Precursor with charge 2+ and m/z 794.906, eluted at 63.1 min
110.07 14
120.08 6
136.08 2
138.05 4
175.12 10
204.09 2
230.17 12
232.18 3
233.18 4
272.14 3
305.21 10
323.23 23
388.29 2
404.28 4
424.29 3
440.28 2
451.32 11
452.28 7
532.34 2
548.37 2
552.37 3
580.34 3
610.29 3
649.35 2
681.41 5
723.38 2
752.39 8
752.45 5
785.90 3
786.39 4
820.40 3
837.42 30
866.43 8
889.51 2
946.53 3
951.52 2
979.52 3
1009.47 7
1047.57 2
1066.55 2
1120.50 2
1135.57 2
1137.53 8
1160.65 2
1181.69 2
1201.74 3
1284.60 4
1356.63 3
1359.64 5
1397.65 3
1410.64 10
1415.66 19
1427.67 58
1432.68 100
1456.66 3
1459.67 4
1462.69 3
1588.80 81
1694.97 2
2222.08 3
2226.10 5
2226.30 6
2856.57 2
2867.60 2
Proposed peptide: (tmtpro)-FQGDNISSFNR (confident, 99%)
Monoisotopic mass: 1587.7966 Da
Intensity explained: 38%
Cleavages seen: 7 of 10
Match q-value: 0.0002
Precursor neutral mass: 1587.797 Da
Peaks accounted for: 175.12 [y1] | 610.29 [y5] | 723.38 [y6] | 837.42 [y7] | 1009.47 [y9] | 1137.53 [y10] | 452.28 [b1] | 580.34 [b2] | 752.39 [b4] | 866.43 [b5] | 979.52 [b6] | 1066.55 [b7] | 272.14 [y2-NH3] | 820.40 [y7-NH3] | 1120.50 [y10-NH3] | 1135.57 [b8-H2O] | 424.29 [a1] | 951.52 [a6] | 785.90 [p-H2O(2+)] | 786.39 [p-NH3(2+)] | 1588.80 [p] | 120.08 [Imm-F] | 305.21 [intact tag]

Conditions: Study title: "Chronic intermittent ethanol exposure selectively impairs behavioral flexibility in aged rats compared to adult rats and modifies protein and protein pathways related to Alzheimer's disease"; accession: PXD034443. Organism(s): Rattus norvegicus. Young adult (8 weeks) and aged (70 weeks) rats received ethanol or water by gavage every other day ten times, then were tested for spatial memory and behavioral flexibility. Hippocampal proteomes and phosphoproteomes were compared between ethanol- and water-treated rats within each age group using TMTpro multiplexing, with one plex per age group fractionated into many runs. Proteins were digested with trypsin. Spectrometer: Q Exactive HF.